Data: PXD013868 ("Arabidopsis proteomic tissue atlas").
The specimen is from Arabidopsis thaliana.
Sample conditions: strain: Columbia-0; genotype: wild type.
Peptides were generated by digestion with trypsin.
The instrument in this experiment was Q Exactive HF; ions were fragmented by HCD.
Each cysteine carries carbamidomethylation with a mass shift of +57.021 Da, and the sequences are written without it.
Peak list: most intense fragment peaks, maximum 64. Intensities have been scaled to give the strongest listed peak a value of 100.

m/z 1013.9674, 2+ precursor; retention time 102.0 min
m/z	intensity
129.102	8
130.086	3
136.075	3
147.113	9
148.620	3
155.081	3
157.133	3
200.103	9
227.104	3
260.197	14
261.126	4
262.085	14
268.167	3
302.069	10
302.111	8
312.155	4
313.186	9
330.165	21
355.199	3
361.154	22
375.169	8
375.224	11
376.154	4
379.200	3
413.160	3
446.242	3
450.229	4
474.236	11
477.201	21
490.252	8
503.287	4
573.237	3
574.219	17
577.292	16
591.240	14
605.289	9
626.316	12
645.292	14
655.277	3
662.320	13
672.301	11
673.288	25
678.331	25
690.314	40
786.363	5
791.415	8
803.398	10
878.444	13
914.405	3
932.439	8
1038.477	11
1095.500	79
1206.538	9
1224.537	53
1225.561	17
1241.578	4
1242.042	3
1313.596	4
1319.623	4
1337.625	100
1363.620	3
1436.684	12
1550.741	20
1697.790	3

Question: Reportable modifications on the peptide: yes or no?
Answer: Yes. To report: oxidation on M4.

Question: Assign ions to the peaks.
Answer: y1 +K at 147.11; y2 +L at 260.20; y3 +D at 375.22; y4 +D at 490.25; y6 +TS at 678.33; y7 +L at 791.42; y8 +S at 878.44; y9 +C at 1038.48; y10 +G at 1095.50; y11 +E at 1224.54; y12 +L at 1337.63; y13 +V at 1436.68; y14 +N at 1550.74; y15 +M(+15.99) at 1697.79; b3 +TDI at 330.17; b4 +M(+15.99) at 477.20; b5 +N at 591.24; b6 +V at 690.31; b7 +L at 803.40; b8 +E at 932.44; y1-H2O at 129.10; y1-NH3 at 130.09; y11-H2O at 1206.54; y12-H2O at 1319.62; b3-H2O at 312.16; b5-H2O at 573.24; b5-NH3 at 574.22; b6-CH4SO at 626.32; b6-H2O at 672.30; b6-NH3 at 673.29; b7-NH3 at 786.36; a6 at 662.32; int. IM(+15.99) at 261.13; int. M(+15.99)N at 262.09; int. M(+15.99)NV at 361.15; int. IM(+15.99)N at 375.17; int. DIM(+15.99) at 376.15; int. IM(+15.99)NV at 474.24

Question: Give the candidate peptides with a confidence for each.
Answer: TDIM(+15.99)NVLEGCSLTSDDLK, near certain, 99%

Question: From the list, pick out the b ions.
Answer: b3, b4, b5, b6, b7 and b8.

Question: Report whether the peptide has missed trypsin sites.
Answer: Zero missed sites.